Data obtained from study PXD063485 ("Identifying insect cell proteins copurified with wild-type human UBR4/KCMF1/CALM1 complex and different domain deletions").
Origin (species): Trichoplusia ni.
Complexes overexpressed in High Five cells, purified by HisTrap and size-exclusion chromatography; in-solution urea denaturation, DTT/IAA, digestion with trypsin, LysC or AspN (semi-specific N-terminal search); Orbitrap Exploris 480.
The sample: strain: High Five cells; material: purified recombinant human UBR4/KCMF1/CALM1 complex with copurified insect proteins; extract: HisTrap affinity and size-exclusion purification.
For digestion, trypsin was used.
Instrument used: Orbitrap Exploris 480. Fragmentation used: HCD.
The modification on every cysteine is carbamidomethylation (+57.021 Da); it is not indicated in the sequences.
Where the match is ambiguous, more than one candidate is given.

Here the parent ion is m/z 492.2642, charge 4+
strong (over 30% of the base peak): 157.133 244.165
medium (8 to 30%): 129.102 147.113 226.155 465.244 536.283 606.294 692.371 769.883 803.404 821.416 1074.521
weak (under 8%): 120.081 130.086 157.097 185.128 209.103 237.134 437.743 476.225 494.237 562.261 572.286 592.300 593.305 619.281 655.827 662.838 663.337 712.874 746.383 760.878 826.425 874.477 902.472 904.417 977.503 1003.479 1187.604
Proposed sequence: ALERFEGVEGVAHVIDPK (strong, 90%)
Chemical formula: C88H140N24O27 | Monoisotopic mass: 1965.0320 Da | Error: -2.2 ppm | Share of listed intensity explained: 70% | Bonds covered: 7 of 17 | Order not shown by the fragments: A1-L2, E3-E6, E9-V11, A12-D16
Ions assigned:
m/z 147.11: y1
m/z 244.17: y2
m/z 185.13: b2
m/z 746.38: b6
m/z 803.40: b7
m/z 902.47: b8
m/z 1187.60: b11
m/z 129.10: y1-18
m/z 130.09: y1-17
m/z 226.16: y2-18
m/z 157.13: a2
m/z 874.48: a8
m/z 157.10: internal-GV
m/z 209.10: internal-AH
m/z 237.13: internal-HV
m/z 465.24: internal-HVID
m/z 562.26: internal-ERFE
m/z 120.08: F immonium